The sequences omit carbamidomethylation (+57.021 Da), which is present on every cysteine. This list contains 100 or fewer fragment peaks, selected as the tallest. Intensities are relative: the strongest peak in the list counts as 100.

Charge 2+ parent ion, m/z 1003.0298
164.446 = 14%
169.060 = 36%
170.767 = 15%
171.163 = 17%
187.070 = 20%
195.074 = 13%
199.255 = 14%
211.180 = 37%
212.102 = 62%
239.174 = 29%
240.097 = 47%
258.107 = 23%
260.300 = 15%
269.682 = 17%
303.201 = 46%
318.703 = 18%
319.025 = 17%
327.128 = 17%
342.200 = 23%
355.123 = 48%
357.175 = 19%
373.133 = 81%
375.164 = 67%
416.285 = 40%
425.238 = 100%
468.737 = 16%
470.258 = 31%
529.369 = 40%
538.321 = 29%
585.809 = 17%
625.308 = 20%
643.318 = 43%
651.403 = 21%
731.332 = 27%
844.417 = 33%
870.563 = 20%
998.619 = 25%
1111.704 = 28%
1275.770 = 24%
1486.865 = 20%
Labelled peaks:
| m/z | ion |
|---|---|
| 373.133 | b4 |
| 375.164 | int(PNY) |
| 355.123 | b4-H2O |
| 240.097 | b3-H2O |
| 303.201 | y3 |
| 416.285 | y4 |
| 529.369 | y5 |
| 169.060 | b2-H2O |
| 470.258 | int(IQDL) |
| 1111.704 | y10 |
| 731.332 | int(PNYIQD) |
| 998.619 | y9 |
| 342.200 | int(DLI) |
| 258.107 | b3 |
| 870.563 | y8 |
| 187.070 | b2 |
| 357.175 | int(IQD) |
Interpretation: [Acetyl]-SGADFPNYIQDLIILGVK
Conf.: fairly confident, 85%
Calculated mass: 2004.0568 Da; Matched intensity: 50%; Backbone bonds with an ion: 9 of 17; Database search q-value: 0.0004; Organism: Flavobacterium johnsoniae

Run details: The sample originates from Flavobacterium johnsoniae UW101. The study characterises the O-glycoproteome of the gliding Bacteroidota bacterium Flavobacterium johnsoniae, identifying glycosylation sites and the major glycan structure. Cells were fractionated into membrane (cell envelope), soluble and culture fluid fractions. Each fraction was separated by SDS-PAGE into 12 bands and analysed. Conditions of this sample: strain: UW101; material: soluble fraction; extract: SDS-PAGE gel bands, trypsin digest. Digestion protease: trypsin. The data come from Orbitrap Fusion Lumos.